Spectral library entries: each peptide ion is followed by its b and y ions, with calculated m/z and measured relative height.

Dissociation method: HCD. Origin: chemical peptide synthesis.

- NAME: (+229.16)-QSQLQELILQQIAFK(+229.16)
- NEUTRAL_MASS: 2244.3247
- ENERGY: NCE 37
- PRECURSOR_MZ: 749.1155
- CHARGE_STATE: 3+
        mass       height          Ion
     120.081         0.02   immonium F
     358.229         0.04           b1
     376.276         0.42           y1
     445.261         0.03           b2
     523.344         0.59           y2
     573.319         0.26           b3
     594.381         1.00           y3
     595.379         0.20         y8++
     686.403         0.32           b4
     707.465         0.44           y4
     814.462         0.21           b5
     835.524         0.23           y5
     943.505         0.77           b6
     963.582         0.15           y6
    1056.589         0.68           b7
    1076.667         0.11           y7
    1169.673         0.36           b8
    1189.751         0.02           y8
    1282.757         0.13           b9
    1410.815         0.03          b10

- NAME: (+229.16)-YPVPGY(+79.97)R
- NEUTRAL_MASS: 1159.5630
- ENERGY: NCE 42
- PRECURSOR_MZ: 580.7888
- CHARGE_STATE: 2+
        mass       height          Ion
     175.119         0.55           y1
     286.615         0.03         y4++
     393.234         1.00           b1
     418.149         0.04           y2
     475.170         0.04           y3
     490.286         0.25           b2
     572.223         0.80           y4
     589.355         0.39           b3
     671.291         0.07           y5
     743.429         0.06           b5
     768.344         0.77           y6

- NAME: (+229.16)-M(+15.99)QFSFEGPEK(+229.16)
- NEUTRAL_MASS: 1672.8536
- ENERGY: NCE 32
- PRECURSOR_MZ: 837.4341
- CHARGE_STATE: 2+
        mass       height          Ion
     376.276         0.50           y1
     377.206         0.16           b1
     505.264         0.10           b2
     602.371         0.33           y3
     652.333         0.08           b3
     659.393         1.00           y4
     739.365         0.06           b4
     788.435         0.30           y5
     886.433         0.05           b5
     935.504         0.29           y6
    1015.476         0.11           b6
    1022.536         0.35           y7
    1072.497         0.04           b7
    1169.604         0.22           y8
    1297.663         0.17           y9

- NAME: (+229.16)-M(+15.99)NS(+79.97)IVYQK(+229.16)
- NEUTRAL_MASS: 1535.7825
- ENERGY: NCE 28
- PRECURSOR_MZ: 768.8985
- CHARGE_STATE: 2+
        mass       height          Ion
     376.276         0.79           y1
     377.206         0.35           b1
     491.249         0.17           b2
     504.334         0.52           y2
     667.398         1.00           y3
     766.466         0.64           y4
     870.399         0.18           b5
     879.550         0.58           y5
    1033.463         0.08           b6
    1046.548         0.05           y6
    1160.591         0.07           y7
    1161.521         0.08           b7

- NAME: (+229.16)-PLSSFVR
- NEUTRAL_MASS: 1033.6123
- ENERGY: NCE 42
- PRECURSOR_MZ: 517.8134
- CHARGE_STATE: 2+
        mass       height          Ion
     175.119         1.00           y1
     274.187         0.06           y2
     421.256         0.04           y3
     440.307         0.17           b2
     508.288         0.05           y4
     527.339         0.18           b3
     595.320         0.11           y5
     614.371         0.54           b4
     708.404         0.11           y6
     761.440         0.27           b5

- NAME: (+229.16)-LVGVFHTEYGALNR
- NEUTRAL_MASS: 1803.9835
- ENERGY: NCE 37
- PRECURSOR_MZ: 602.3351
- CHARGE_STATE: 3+
        mass       height          Ion
     175.119         0.26           y1
     289.162         0.04           y2
     343.254         0.27           b1
     402.246         0.05           y3
     441.774         0.17         b6++
     442.323         0.12           b2
     492.297         0.59         b7++
     499.344         0.48           b3
     530.762         0.06         y9++
     556.819         0.07         b8++
     598.413         0.98           b4
     666.861         0.05        b10++
     693.368         0.63           y6
     745.481         1.00           b5
     815.943         0.04        b13++
     822.410         0.39           y7
     882.540         0.04           b6
     923.458         0.68           y8
    1060.517         0.09           y9
    1207.585         0.03          y10

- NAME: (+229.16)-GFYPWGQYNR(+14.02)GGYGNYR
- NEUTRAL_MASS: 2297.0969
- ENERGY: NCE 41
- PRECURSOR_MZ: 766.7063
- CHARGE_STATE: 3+
        mass       height          Ion
     175.119         0.34           y1
     287.192         0.38           b1
     338.182         0.04           y2
     434.260         0.80           b2
     452.225         0.02           y3
     478.738         0.02         y8++
     509.247         0.06           y4
     535.760         0.01         y9++
     597.323         1.00           b3
     617.292         0.02        y10++
     672.310         0.02           y5
     681.321         0.01        y11++
     694.376         0.04           b4
     709.832         0.04        y12++
     729.331         0.05           y6
     786.353         0.15           y7
     802.871         0.03        y13++
     813.904         0.01        b12++
     851.398         0.10        y14++
     880.456         0.07           b5
     895.436         0.01        b13++
     923.947         0.01        b14++
     932.929         0.02        y15++
     937.477         0.08           b6
     980.968         0.03        b15++
    1006.464         0.02        y16++
    1062.500         0.03        b16++
    1065.536         0.06           b7
    1070.513         0.04           y9
    1342.642         0.01           b9

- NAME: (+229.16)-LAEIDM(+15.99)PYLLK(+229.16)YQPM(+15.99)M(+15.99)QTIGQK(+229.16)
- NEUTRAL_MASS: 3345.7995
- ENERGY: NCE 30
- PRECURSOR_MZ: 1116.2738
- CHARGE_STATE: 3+
        mass       height          Ion
     343.254         0.33           b1
     376.276         0.44           y1
     414.291         0.22           b2
     543.334         0.44           b3
     561.356         0.44           y3
     647.838         0.22         y9++
     656.418         0.22           b4
     674.440         0.11           y4
     771.445         0.89           b5
     775.488         0.11           y5
     881.515         0.44        b11++
     918.480         0.22           b6
     963.047         0.33        b12++
    1027.076         1.00        b13++
    1050.582         0.11           y7
    1215.171         0.22        y16++
    1288.688         0.22        y17++
    1294.670         0.44           y9
    1422.728         0.11          y10

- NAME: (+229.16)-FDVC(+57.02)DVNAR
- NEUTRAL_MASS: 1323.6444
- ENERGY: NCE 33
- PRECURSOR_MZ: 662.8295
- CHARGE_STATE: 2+
        mass       height          Ion
     175.119         0.34           y1
     246.156         0.08           y2
     377.239         0.20           b1
     459.267         1.00           y4
     492.266         0.54           b2
     574.294         0.06           y5
     591.334         0.17           b3
     734.325         0.09           y6
     751.365         0.07           b4
     833.393         0.43           y7
     866.392         0.83           b5
     948.420         0.21           y8
     965.460         0.14           b6
    1079.503         0.15           b7
    1150.540         0.09           b8

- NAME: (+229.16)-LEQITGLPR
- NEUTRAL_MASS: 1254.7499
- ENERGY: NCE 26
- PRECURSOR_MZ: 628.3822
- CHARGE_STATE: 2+
        mass       height          Ion
     175.119         0.21           y1
     272.172         0.24           y2
     343.254         0.40           b1
     385.256         0.05           y3
     442.277         0.13           y4
     472.297         0.49           b2
     543.325         0.18           y5
     600.355         0.29           b3
     656.409         0.13           y6
     713.440         0.24           b4
     784.468         0.43           y7
     814.487         0.15           b5
     871.509         0.57           b6
     913.510         0.57           y8
     984.593         1.00           b7
    1081.646         0.14           b8

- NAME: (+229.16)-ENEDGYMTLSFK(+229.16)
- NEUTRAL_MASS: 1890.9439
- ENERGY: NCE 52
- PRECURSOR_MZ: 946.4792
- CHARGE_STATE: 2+
        mass       height          Ion
     359.213         1.00           b1
     376.276         0.33           y1
     473.256         0.39           b2
     523.344         0.10           y2
     602.298         0.22           b3
     610.376         0.05           y3
     717.325         0.71           b4
     774.347         0.39           b5
     937.410         0.12           b6
    1068.451         0.02           b7